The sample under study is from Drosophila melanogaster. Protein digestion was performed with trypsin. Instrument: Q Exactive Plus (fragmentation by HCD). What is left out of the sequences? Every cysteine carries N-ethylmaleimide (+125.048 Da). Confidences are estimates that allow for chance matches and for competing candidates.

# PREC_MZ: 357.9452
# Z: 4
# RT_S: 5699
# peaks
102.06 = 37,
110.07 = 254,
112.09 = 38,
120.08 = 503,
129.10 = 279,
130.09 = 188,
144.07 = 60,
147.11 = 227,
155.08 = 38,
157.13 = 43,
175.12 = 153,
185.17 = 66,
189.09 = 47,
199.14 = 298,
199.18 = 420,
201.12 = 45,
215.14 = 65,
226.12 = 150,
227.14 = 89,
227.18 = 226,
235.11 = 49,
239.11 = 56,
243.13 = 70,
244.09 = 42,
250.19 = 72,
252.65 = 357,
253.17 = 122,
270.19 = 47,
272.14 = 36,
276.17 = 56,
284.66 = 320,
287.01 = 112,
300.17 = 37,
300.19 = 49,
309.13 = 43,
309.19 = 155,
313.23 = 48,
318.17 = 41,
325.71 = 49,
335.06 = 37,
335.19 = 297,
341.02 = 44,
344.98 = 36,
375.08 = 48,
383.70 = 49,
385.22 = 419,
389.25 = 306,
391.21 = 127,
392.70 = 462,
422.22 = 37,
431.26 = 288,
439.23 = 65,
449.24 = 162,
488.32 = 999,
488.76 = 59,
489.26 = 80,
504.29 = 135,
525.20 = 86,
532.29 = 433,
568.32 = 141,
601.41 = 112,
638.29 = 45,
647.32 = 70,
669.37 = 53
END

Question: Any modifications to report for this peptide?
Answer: No reportable modification.

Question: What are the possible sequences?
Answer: LRDFLDTHGNLK, very strong

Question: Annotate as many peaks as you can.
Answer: immonium H at 110.07 | immonium R-NH3 at 112.09 | immonium F at 120.08 | y1-H2O at 129.10 | y1-NH3 at 130.09 | y1 at 147.11 | int. TH at 239.11 | b2-NH3 at 253.17 | b2 at 270.19 | int. RD at 272.14 | y5(2+) at 284.66 | int. HGN at 309.13 | y6(2+) at 335.19 | y7-H2O(2+) at 383.70 | b3 at 385.22 | y7(2+) at 392.70 | int. HGNL at 422.22 | y4 at 431.26 | y11(3+) at 439.23 | y8(2+) at 449.24 | a4 at 504.29 | b4 at 532.29 | y5 at 568.32 | y6 at 669.37

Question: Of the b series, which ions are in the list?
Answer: b2, b3 and b4.

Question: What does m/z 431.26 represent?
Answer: The peak at m/z 431.26 is assigned to y4, which represents the last 4 residues (GNLK), charge 1+.

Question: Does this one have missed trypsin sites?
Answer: 1, located after R2.